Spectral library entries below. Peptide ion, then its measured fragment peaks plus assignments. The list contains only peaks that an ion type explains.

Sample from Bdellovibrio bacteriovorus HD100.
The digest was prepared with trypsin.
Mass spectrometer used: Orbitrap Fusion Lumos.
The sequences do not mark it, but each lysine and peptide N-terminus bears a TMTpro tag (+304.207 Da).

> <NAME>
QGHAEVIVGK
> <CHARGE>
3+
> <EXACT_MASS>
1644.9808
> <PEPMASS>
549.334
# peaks
* 305.21 28 [intact tag]
* 314.18 59 [b3++]
* 349.70 49 [b4++]
* 414.22 100 [b5++]
* 451.32 61 [y1]
* 463.75 32 [b6++]
* 490.30 15 [b2]
* 508.34 45 [y2]
* 607.41 23 [y3]
* 627.35 11 [b3]
* 720.49 13 [y4]
$$$$
Confidence in the match: near certain